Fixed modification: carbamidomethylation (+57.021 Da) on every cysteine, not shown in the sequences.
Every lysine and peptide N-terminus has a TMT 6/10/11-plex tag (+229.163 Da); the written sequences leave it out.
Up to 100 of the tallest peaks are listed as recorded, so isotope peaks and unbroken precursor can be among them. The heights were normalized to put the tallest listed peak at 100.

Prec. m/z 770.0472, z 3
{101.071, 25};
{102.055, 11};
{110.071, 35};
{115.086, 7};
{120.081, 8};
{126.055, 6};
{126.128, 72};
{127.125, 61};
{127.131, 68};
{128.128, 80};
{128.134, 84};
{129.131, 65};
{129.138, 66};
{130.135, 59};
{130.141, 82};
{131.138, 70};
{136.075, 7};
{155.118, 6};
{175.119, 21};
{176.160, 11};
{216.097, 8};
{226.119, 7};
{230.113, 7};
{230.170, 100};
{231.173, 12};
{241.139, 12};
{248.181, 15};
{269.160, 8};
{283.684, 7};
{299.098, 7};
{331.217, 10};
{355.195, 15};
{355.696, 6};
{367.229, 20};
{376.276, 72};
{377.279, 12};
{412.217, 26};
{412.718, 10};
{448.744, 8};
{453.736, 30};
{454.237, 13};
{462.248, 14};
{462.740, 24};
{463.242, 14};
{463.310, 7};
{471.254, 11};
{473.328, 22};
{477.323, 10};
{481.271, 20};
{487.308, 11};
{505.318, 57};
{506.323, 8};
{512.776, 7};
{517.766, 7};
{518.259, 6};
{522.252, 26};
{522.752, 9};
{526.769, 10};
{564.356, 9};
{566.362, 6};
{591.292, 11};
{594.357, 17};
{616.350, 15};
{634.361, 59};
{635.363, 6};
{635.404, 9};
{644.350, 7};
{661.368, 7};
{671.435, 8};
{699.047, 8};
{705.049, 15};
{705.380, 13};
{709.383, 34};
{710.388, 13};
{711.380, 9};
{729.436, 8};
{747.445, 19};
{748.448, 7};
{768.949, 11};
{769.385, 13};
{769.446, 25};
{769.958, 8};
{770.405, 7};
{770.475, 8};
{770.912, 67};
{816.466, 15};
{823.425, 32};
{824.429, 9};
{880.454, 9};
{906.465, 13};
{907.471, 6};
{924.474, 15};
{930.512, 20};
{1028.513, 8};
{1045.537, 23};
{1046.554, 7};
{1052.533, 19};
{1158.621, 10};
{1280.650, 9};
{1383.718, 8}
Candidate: HNLDNTQLDNS(ph)LEEK
P(correct): 99%
Chemical formula: C88[13C]8H157N24[15N]2O37P
Bond coverage: 12 of 14
From protein: SR-related CTD-associated factor 11 (Scaf11, A0A8I6GKB6)
Position in protein: 660-674
Protein's organism: Rattus norvegicus
Neutral mass: 2307.120 Da
Annotated peaks: 230.170 (cleaved tag), 128.134 (reporter), 130.141 (reporter), 128.128 (reporter), 376.276 (y1), 126.128 (reporter), 131.138 (reporter), 127.131 (reporter), 129.138 (reporter), 129.131 (reporter), 127.125 (reporter), 634.361 (y3), 130.135 (reporter), 505.318 (y2), 110.071 (immonium H), 709.383 (b4), 823.425 (b5), 453.736 (b6-18^2), 412.217 (b5^2), 101.071 (immonium Q), 462.740 (b6^2), 1045.537 (y7-98), 367.229 (b1), 481.271 (b2), 930.512 (y6-98), 1052.533 (b7), 747.445 (y4), 594.357 (b3), 816.466 (y5-98), 355.195 (b4^2), 616.350 (y3-18), 924.474 (b6), 463.242 (b6^2 iso1), 710.388 (b4 iso1), 454.237 (b6-18^2 iso1), 906.465 (b6-18), 377.279 (y1 iso1), 241.139 (b2^2), 231.173 (cleaved tag iso1), 487.308 (y2-18), 102.055 (immonium E), 412.718 (b5^2 iso1), 526.769 (b7^2), 1158.621 (y8-98), 824.429 (b5 iso1), 1280.650 (b9), 729.436 (y4-18), 506.323 (y2 iso1), 216.097 (internal NT), 517.766 (b7-18^2), 230.113 (internal TQ), 748.448 (y4 iso1), 907.471 (b6-18 iso1), 518.259 (b7-17^2), 566.362 (a3), 355.696 (b4^2 iso1), 635.363 (y3 iso1)

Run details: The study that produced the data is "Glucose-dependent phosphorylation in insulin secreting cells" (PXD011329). The sample analysed here came from Rattus norvegicus. Sample conditions: strain: INS-1E; material: cell lysate; medium: Krebs-Ringer bicarbonate HEPES buffer; extract: TiO2 phosphopeptide-enriched; multiplexed conditions: high glucose 16.7 mM and low glucose 2.5 mM at 5, 30 and 60 min. enzyme=trypsin. The measurements were made on LTQ Orbitrap Elite.